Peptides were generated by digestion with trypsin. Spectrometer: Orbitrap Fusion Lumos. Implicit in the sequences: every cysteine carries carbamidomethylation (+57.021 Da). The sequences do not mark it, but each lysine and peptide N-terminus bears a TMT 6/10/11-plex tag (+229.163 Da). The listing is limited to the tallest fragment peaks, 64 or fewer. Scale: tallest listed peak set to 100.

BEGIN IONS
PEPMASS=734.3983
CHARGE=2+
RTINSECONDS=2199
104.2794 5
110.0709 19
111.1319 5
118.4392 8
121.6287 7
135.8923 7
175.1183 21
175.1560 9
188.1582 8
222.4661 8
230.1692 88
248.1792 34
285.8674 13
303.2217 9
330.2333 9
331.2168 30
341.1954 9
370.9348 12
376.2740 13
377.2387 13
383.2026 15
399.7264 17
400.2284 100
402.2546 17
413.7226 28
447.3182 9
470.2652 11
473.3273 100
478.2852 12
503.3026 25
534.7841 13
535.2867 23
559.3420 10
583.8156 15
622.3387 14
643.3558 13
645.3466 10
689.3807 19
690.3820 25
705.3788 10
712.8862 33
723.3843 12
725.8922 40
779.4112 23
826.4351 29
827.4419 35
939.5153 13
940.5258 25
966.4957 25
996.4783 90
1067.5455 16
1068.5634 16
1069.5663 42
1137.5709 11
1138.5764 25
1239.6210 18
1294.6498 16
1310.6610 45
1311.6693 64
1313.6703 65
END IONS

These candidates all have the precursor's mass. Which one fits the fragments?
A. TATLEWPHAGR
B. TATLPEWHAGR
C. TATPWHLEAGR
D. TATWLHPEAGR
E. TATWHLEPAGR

Answer E: TATWHLEPAGR.

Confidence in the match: very strong
Fragment annotation: 175.1183 -> y1, 400.2284 -> y4, 779.4112 -> y7, 1137.5709 -> y10, 331.2168 -> b1, 402.2546 -> b2, 503.3026 -> b3, 689.3807 -> b4, 826.4351 -> b5, 413.7226 -> b5++, 939.5153 -> b6, 470.2652 -> b6++, 1068.5634 -> b7, 534.7841 -> b7++, 383.2026 -> y4-NH3, 303.2217 -> a1, 725.8922 -> parent-NH3++, 110.0709 -> imm. H, 230.1692 -> intact tag